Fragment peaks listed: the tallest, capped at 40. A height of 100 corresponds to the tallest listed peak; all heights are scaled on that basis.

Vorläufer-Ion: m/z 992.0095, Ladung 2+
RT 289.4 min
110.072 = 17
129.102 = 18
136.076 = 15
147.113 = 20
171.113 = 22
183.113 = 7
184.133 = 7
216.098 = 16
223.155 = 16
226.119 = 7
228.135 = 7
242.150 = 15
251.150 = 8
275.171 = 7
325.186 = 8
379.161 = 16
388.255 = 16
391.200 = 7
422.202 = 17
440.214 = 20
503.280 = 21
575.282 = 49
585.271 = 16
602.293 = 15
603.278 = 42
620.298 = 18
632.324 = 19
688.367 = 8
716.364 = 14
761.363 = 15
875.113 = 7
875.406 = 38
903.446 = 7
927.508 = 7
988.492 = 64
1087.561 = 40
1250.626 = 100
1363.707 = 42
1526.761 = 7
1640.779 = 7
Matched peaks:
y1-H2O+ 129.102
immonium Y 136.076
y1+ 147.113
b2+ 171.113
int. TN 216.098
int. LN 228.135
b3+ 242.150
y2+ 275.171
b4-H2O+ 325.186
int. TNY 379.161
y3+ 388.255
int. NYI 391.200
b5-NH3+ 440.214
y4+ 503.280
b6-H2O+ 602.293
b6-NH3+ 603.278
b6+ 620.298
y5+ 632.324
b7-NH3+ 716.364
y6+ 761.363
y7+ 875.406
y8+ 988.492
y9+ 1087.561
y10+ 1250.626
y11+ 1363.707
y12+ 1526.761
Top hit: LGATNYIYVLNEEDLQK (secure)
Modified residues: none
Species: Homo sapiens

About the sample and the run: The sample under study is from Homo sapiens. Conditions of this sample: extract: multidrug inhibitor bead kinase enrichment; method: 2 m monolithic silica-C18 column, Q Exactive. Fragmentation was done with HCD.